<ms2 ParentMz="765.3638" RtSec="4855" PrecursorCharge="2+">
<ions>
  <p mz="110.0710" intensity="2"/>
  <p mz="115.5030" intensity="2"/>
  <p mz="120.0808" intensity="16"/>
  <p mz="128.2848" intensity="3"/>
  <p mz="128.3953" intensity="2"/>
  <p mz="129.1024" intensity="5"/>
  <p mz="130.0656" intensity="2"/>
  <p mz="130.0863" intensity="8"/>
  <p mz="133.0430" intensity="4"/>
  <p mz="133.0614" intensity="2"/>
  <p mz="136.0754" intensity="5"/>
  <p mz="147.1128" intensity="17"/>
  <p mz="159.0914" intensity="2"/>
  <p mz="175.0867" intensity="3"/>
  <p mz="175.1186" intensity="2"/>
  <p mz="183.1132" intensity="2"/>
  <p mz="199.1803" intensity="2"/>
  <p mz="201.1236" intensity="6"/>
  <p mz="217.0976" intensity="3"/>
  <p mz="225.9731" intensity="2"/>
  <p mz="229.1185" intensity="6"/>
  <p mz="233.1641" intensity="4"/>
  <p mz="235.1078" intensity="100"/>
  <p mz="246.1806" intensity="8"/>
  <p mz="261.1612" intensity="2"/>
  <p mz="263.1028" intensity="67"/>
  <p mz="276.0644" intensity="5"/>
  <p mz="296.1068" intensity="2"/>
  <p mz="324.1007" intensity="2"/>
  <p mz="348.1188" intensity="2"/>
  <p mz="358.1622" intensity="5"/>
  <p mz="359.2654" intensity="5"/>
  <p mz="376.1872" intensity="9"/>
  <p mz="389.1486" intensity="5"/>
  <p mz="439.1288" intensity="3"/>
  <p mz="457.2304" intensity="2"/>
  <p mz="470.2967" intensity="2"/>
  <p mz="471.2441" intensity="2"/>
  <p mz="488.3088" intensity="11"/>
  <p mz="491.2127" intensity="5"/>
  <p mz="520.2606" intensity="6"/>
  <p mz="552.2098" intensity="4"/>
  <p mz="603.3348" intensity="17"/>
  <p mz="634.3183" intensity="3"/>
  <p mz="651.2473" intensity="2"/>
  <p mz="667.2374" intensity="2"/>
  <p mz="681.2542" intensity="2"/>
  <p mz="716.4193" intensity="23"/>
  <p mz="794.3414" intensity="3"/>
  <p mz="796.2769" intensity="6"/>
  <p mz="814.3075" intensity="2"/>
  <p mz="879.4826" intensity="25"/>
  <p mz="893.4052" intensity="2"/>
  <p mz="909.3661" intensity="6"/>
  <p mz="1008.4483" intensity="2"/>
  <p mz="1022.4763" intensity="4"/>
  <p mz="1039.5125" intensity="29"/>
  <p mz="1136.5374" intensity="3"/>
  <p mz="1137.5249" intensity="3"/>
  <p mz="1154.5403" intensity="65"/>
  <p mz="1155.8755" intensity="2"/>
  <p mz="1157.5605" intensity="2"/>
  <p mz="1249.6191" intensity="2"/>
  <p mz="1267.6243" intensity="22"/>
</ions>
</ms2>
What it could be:
* DFLDC(+57.02)YLDELVK | almost certain
Monoisotopic mass: 1528.7119 Da; Mass error: +0.7 ppm; Intensity explained: 89%; Cleavages seen: 10 of 11
Fragment annotation: 120.0808: F immonium, 129.1024: y1-H2O, 130.0863: y1-NH3, 133.0430: C(cam) immonium, 136.0754: Y immonium, 147.1128: y1, 201.1236: int LD-CO, 229.1185: int LD, 233.1641: int FL-CO, 235.1078: a2, 246.1806: y2, 261.1612: int FL, 263.1028: b2, 276.0644: int DC(+57.02), 296.1068: int C(+57.02)Y-CO, 324.1007: int C(+57.02)Y, 358.1622: int LDE, 359.2654: y3, 376.1872: b3, 389.1486: int LDC(+57.02), 439.1288: int DC(+57.02)Y, 457.2304: int DELV, 470.2967: y4-H2O, 471.2441: int LDEL, 488.3088: y4, 491.2127: b4, 520.2606: y8++, 552.2098: int LDC(+57.02)Y, 603.3348: y5, 634.3183: y10++, 651.2473: b5, 716.4193: y6, 814.3075: b6, 879.4826: y7, 1039.5125: y8, 1136.5374: y9-H2O, 1154.5403: y9, 1249.6191: y10-H2O, 1267.6243: y10

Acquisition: The biological material was derived from Scophthalmus maximus. Experimental condition: material: liver lipid droplets; time: 48 hours post-injection; treatment: PBS injection (control). The peptides come from proteins digested with trypsin. Recorded with HCD fragmentation (instrument: Q Exactive HF).